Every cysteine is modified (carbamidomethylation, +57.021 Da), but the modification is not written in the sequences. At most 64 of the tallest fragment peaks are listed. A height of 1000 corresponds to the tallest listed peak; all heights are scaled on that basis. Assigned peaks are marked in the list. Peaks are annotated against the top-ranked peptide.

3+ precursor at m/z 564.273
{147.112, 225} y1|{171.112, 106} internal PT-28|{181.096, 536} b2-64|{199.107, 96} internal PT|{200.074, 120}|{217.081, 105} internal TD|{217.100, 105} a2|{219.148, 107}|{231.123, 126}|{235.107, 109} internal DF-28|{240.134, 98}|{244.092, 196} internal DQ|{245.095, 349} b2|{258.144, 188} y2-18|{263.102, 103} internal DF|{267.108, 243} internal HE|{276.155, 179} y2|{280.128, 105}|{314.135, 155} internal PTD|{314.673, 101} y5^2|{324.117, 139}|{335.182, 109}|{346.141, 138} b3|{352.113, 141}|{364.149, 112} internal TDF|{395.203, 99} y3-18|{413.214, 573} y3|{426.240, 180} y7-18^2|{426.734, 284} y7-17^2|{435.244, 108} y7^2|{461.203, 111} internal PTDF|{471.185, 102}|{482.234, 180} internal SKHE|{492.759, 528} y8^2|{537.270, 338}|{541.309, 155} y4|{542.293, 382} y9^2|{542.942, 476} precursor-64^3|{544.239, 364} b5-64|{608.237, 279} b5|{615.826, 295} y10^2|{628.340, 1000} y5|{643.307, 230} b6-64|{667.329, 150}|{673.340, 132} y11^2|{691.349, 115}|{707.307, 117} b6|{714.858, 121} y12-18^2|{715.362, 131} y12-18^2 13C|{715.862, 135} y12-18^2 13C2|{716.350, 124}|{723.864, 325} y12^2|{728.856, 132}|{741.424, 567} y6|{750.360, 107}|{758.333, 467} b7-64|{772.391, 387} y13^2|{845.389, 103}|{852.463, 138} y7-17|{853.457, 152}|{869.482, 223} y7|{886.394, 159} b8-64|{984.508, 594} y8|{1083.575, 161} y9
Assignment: M[Oxidation]PTDFVDQLSKHEK
ID confidence: 99%
PTMs: oxidation on M1; Chemical formula: C73H115N19O25S; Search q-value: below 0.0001; Observed mass: 1689.797 Da; Stretches of unproven order: none

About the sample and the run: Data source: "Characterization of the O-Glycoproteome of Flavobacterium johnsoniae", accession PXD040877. The material is from Flavobacterium johnsoniae UW101. Sample conditions: strain: UW101; extract: SDS-PAGE gel bands, trypsin digest. Digestion: trypsin. MS used: Orbitrap Fusion Lumos.